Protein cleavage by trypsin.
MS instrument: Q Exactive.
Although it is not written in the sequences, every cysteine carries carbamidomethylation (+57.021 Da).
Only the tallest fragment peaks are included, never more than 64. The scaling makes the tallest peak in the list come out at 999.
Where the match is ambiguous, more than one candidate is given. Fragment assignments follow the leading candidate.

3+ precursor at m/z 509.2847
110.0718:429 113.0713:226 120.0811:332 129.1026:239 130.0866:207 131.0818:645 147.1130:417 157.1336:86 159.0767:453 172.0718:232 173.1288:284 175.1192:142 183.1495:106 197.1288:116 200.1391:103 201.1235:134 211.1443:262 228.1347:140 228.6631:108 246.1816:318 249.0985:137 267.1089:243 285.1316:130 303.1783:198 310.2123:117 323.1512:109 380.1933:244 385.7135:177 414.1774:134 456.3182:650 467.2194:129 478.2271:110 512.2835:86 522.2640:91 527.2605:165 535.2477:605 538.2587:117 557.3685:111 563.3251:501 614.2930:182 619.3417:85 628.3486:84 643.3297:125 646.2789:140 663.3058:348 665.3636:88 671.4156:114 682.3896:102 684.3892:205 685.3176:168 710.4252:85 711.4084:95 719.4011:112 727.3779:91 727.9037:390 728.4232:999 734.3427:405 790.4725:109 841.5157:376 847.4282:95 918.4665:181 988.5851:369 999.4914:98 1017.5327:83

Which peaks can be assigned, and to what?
{"y1+ +K": 147.1130, "y2+ +V": 246.1816, "y4+ +PL": 456.3182, "y4++": 228.6631, "y5+ +T": 557.3685, "y6+ +N": 671.4156, "y8+ +IG": 841.5157, "y9+ +F": 988.5851, "y10++ +H": 563.3251, "y12++ +LE": 684.3892, "y13++ +S": 727.9037, "b2+ +AS": 159.0767, "b5+ +LEH": 538.2587, "y1-H2O+": 129.1026, "y1-NH3+": 130.0866, "y7-H2O+": 710.4252, "y7-NH3+": 711.4084, "a2+": 131.0818, "int. GN": 172.0718, "int. SL-CO": 173.1288, "int. PL-CO": 183.1495, "int. SL": 201.1235, "int. PL": 211.1443, "int. EH-H2O": 249.0985, "int. EH": 267.1089, "int. HF": 285.1316, "int. PLV": 310.2123, "int. LEH": 380.1933, "int. EHF": 414.1774, "int. SLEH": 467.2194, "int. LEHF": 527.2605, "immonium H": 110.0718, "immonium F": 120.0811}

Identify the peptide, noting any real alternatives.
  ASLEHFIGNTPLVK	very high, 99%

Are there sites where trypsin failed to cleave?
There are none.